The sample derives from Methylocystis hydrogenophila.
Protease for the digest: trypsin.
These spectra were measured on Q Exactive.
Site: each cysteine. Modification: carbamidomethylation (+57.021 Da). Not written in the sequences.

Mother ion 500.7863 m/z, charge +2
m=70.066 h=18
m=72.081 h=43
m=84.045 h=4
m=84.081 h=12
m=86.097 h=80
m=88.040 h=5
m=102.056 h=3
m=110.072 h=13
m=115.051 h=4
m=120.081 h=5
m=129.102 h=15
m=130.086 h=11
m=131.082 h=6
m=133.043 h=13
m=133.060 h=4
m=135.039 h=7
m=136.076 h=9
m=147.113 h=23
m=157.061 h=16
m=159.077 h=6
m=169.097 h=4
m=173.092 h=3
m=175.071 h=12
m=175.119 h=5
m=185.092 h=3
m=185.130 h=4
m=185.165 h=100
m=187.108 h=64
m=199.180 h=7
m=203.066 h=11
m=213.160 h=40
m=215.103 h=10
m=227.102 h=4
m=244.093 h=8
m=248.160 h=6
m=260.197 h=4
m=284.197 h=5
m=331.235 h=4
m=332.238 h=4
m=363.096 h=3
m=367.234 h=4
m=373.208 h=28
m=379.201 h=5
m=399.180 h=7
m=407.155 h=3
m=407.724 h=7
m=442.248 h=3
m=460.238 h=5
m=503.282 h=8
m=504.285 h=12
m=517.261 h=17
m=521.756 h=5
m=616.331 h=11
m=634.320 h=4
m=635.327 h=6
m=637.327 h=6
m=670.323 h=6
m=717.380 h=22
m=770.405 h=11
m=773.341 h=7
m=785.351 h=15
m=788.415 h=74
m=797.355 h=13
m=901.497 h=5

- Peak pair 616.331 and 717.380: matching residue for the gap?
  Difference 101.049, in line with threonine (T) (residue mass 101.048).

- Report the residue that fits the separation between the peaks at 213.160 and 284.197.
  That is a gap of 71.037, so it matches alanine (A) (residue mass 71.037).

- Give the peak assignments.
  147.113,y1 +K
373.208,y3 +PE
460.238,y4 +S
517.261,y5 +G
616.331,y6 +V
717.380,y7 +T
788.415,y8 +A
901.497,y9 +I
213.160,b2 +VI
284.197,b3 +A
129.102,y1-H2O
130.086,y1-NH3
770.405,y8-H2O
442.248,y9-H2O²⁺
367.234,b4-H2O
185.165,a2
173.092,int AT
185.092,int SP
185.130,int IA
227.102,int PE
70.066,P immonium
72.081,V immonium
84.045,E-H2O immonium
84.081,K-NH3 immonium
86.097,L/I immonium
102.056,E immonium

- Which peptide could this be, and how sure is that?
  VIATVGSPEK
Confidence in the match: 99%

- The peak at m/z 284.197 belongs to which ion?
  m/z 284.197 is assigned as b3, that is, the first 3 residues (VIA), charge 1+.

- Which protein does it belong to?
  Quinone oxidoreductase (qor, A0A9W6GUG3, Methylocystis echinoides), residues 167 to 176; number of other genes with the same peptide: 2.